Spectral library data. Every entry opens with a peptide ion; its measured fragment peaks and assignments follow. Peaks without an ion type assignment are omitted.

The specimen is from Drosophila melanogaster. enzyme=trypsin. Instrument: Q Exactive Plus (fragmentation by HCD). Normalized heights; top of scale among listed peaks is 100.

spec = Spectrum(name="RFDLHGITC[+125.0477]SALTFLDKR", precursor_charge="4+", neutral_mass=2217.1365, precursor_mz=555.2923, Mz=np.array([159.08, 175.12, 215.14, 303.21, 339.70, 363.69, 390.22, 418.24, 419.20, 420.23, 461.75, 470.75, 531.32, 532.29, 584.78, 600.65, 619.29, 628.30, 654.81, 663.82, 669.35, 678.39, 690.35, 720.36, 761.88, 775.40, 779.44, 839.45, 892.53]), relInt=np.array([14, 26, 14, 100, 26, 43, 32, 22, 61, 14, 22, 26, 46, 43, 23, 14, 59, 39, 77, 49, 18, 67, 20, 19, 28, 18, 91, 14, 14]), annotation=["SA internal", "y1", "IT internal", "y2", "y5²⁺", "b6²⁺", "y6²⁺", "y3", "b3", "b7²⁺", "b8-H2O²⁺", "b8²⁺", "y4", "b4", "b9²⁺", "y15³⁺", "b10-H2O²⁺", "b10²⁺", "b11-H2O²⁺", "b11²⁺", "b5", "y5", "y11²⁺", "b12²⁺", "b13-H2O²⁺", "y13²⁺", "y6", "b7", "y7"])
Certainty: 99%

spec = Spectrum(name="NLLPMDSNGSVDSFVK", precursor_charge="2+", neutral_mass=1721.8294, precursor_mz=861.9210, Mz=np.array([120.08, 129.10, 130.09, 147.11, 200.14, 201.11, 228.13, 229.10, 246.18, 323.21, 324.19, 341.22, 344.13, 480.28, 595.31, 682.81, 691.82, 748.36, 781.41, 838.43, 952.47, 1039.51, 1154.53, 1285.58, 1364.62, 1365.60, 1382.63, 1495.72]), relInt=np.array([11, 12, 4, 8, 46, 6, 54, 5, 3, 8, 5, 55, 5, 7, 3, 4, 55, 16, 3, 5, 4, 10, 14, 7, 5, 5, 100, 5]), annotation=["imm F", "y1-H2O", "y1-NH3", "y1", "a2", "PM-CO internal", "b2", "PM internal", "y2", "b3-H2O", "b3-NH3", "b3", "PMD internal", "y4", "y5", "y13-H2O²⁺", "y13²⁺", "y14²⁺", "y7", "y8", "y9", "y10", "y11", "y12", "y13-H2O", "y13-NH3", "y13", "y14"])
Certainty: 99%